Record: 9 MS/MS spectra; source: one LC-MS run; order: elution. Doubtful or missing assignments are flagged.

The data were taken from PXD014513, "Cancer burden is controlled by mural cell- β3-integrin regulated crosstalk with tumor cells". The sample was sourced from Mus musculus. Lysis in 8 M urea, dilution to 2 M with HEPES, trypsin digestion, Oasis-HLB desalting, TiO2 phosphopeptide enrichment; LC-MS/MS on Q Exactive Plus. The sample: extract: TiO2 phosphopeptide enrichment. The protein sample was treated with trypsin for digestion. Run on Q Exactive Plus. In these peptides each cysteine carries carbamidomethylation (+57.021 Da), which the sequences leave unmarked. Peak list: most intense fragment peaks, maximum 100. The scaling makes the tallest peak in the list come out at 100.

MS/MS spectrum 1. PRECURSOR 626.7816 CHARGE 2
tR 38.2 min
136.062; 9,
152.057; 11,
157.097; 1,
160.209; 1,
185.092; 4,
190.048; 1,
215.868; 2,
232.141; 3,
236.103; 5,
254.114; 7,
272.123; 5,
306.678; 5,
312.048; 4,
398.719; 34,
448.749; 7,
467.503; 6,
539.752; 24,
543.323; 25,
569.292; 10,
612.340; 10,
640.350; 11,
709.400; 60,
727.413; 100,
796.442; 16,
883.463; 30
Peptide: SSPSSPS(ph)PTLGR (confidence 0.60) / SSPSS(ph)PSPTLGR (confidence 0.35)
The peaks do not settle the modification site.
Protein match: Transmembrane protein 245 (Tmem245, B1AZA5)
Annotation (first sequence): 157.097 = SP-CO internal, 185.092 = SP internal, 232.141 = y2, 254.114 = b3-H2O, 272.123 = b3, 306.678 = y6-H3PO4++, 398.719 = y8-H3PO4++, 539.752 = y10++, 543.323 = y5, 612.340 = y6-H3PO4, 709.400 = y7-H3PO4, 796.442 = y8-H3PO4, 883.463 = y9-H3PO4

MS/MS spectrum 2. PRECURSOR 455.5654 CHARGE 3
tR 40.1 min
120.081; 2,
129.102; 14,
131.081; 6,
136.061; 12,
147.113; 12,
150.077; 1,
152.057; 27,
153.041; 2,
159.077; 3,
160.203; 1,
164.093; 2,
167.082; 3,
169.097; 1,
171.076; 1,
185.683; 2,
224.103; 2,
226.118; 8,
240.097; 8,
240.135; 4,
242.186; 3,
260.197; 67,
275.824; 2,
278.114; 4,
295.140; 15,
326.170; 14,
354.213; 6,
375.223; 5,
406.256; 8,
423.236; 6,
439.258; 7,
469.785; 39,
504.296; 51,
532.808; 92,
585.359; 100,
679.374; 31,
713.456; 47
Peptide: ASTS(ph)PQKPLDLK (confidence 0.98)
Molecular formula: C56H98N15O22P
Calculated monoisotopic mass: 1363.6748 Da
Precursor error: -0.3 ppm
Protein match: Nuclear receptor corepressor 2 (Ncor2, Q9WU42)
Annotation: 129.102 = y1-H2O, 131.081 = a2, 147.113 = y1, 159.077 = b2, 226.118 = PQ internal, 242.186 = y2-H2O, 260.197 = y2, 326.170 = PLD internal, 354.213 = PQK internal, 375.223 = y3, 439.258 = PLDL internal, 469.785 = y8++, 504.296 = y9-H3PO4++, 585.359 = y5, 679.374 = PQKPLD internal, 713.456 = y6

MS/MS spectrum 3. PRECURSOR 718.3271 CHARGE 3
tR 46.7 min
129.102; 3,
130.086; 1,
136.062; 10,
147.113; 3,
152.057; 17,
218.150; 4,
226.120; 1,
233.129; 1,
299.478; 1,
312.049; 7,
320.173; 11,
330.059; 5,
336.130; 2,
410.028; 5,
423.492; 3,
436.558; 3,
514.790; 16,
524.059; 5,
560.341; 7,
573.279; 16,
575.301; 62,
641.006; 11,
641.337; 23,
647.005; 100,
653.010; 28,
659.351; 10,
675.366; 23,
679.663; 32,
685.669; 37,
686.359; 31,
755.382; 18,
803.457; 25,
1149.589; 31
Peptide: RYPSS(ph)ISSS(ph)PQKDLTQAK (confidence 0.40) / RYPS(ph)SISSS(ph)PQKDLTQAK (confidence 0.25) / RYPSS(ph)ISS(ph)SPQKDLTQAK (confidence 0.10) / RYPSS(ph)IS(ph)SSPQKDLTQAK (confidence 0.05)
The peaks do not settle the modification site.
Annotation (first sequence): 129.102 = y1-H2O, 130.086 = y1-NH3, 147.113 = y1, 218.150 = y2, 320.173 = b2, 336.130 = b5++, 514.790 = y9++, 560.341 = y5, 573.279 = b5-H3PO4, 675.366 = y6, 685.669 = parent-H3PO4+++, 686.359 = b6-H3PO4, 803.457 = y7

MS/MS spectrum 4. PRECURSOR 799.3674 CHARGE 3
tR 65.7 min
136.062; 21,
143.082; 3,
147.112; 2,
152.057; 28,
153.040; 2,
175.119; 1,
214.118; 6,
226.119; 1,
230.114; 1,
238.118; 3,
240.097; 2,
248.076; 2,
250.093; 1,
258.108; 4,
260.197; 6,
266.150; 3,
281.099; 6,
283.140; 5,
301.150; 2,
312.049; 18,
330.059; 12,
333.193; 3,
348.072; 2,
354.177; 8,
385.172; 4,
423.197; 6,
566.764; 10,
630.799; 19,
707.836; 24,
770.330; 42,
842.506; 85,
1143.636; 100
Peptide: AAAASAAEAGIAT(ph)PGTEDSDDALLK (confidence 0.85)
Molecular formula: C96H159N26O43P
Calculated monoisotopic mass: 2395.0792 Da
Precursor error: +0.5 ppm
Protein match: 26S proteasome non-ATPase regulatory subunit 4 (Psmd4, O35226)
Annotation: 143.082 = b2, 147.112 = y1, 214.118 = b3, 260.197 = y2, 354.177 = b5-H2O, 630.799 = y12++, 707.836 = y14-H3PO4++

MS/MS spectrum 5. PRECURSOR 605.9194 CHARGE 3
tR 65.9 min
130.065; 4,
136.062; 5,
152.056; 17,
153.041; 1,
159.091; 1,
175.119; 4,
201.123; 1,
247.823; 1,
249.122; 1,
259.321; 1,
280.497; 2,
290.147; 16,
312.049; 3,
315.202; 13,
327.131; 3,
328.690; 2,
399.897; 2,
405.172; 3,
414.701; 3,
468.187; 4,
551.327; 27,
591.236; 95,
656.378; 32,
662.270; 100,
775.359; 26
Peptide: KDELS(ph)DWSLAGEDDR (confidence 0.75) / KDELSDWS(ph)LAGEDDR (confidence 0.20)
The peaks do not settle the modification site.
Protein match: RNA-binding protein FXR1 (Fxr1, Q61584)
Annotation (first sequence): 159.091 = imm. W, 175.119 = y1, 201.123 = SL internal, 290.147 = y2, 327.131 = b5++, 405.172 = y3, 591.236 = y5, 662.270 = y6, 775.359 = y7

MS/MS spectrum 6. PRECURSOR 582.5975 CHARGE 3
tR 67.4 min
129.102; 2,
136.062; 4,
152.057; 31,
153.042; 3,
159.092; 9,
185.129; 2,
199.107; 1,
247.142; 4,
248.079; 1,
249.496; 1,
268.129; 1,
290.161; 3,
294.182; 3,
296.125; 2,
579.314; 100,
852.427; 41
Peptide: LATSS(ph)PEQSWPSTFK (confidence 0.65) / LATS(ph)SPEQSWPSTFK (confidence 0.20) / LAT(ph)SSPEQSWPSTFK (confidence 0.05)
The peaks do not settle the modification site.
Protein match: Protein PML (Pml, Q60953)
Annotation (first sequence): 129.102 = y1-H2O, 159.092 = imm. W, 185.129 = b2, 290.161 = y5++, 294.182 = y2, 579.314 = y5, 852.427 = y7

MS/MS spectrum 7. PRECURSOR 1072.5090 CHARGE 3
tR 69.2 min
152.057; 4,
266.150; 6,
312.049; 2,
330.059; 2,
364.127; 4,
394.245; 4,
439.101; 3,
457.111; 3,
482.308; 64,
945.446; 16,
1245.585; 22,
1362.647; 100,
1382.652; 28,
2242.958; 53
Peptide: S(ph)PVKPMDSITSPSIAELHNSVTSCDPPLR (confidence 0.60)
Annotation: 266.150 = b3-H3PO4, 364.127 = b3, 394.245 = b4-H3PO4, 482.308 = y4, 945.446 = y8, 1245.585 = y11, 1362.647 = y25++, 1382.652 = y12

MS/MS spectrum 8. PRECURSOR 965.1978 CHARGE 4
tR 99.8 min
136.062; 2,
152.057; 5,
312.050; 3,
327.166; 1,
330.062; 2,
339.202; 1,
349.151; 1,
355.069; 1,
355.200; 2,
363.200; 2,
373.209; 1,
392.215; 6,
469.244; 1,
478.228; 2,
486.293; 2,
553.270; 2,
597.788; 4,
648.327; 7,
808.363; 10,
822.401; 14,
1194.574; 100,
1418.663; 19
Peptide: GQYYGGS(ph)LPNVNQIGSSSVDLAFQTPFQSSGLDTSR (confidence 0.25) / GQYYGGSLPNVNQIGS(ph)SSVDLAFQTPFQSSGLDTSR (confidence 0.10) / GQYYGGSLPNVNQIGSS(ph)SVDLAFQTPFQSSGLDTSR (confidence 0.10) / GQYYGGSLPNVNQIGSSS(ph)VDLAFQTPFQSSGLDTSR (confidence 0.10)
The peaks do not settle the modification site.
Annotation (first sequence): 327.166 = QTP internal, 349.151 = b3, 363.200 = y3, 478.228 = y4, 553.270 = PNVNQ internal, 597.788 = y11++, 648.327 = y6, 808.363 = b8-H3PO4, 822.401 = y8, 1194.574 = y11

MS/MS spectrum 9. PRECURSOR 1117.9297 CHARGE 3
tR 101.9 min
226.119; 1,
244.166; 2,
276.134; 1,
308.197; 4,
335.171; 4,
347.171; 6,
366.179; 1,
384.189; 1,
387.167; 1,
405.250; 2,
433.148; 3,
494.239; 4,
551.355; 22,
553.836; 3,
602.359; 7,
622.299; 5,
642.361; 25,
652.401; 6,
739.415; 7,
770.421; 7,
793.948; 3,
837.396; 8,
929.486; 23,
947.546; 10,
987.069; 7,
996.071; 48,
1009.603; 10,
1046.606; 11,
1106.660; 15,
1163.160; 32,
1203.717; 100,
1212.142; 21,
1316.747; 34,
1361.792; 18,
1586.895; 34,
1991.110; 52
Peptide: AFQFQPPLPPGT(ph)PPPLPQGTPPPLFTPPLPK (confidence 0.90)
Molecular formula: C161H240N35O41P
Calculated monoisotopic mass: 3350.7509 Da
Precursor error: +4.9 ppm
Protein match: Zinc finger CCHC domain-containing protein 8 (Zcchc8, Q9CYA6)
Annotation: 226.119 = QP internal, 244.166 = y2, 276.134 = FQ internal, 308.197 = PPL internal, 347.171 = b3, 384.189 = PQGT internal, 405.250 = PPLP internal, 433.148 = PPGT(ph) internal, 494.239 = b4, 551.355 = y5, 553.836 = y10++, 602.359 = y11++, 622.299 = b5, 652.401 = y6, 793.948 = y15++, 929.486 = b8, 947.546 = y18++, 987.069 = y19-H2O++, 996.071 = y19++, 1009.603 = y9, 1106.660 = y10, 1163.160 = y23-H3PO4++, 1203.717 = y11, 1212.142 = y23++, 1316.747 = y26-H3PO4++, 1361.792 = y13, 1586.895 = y15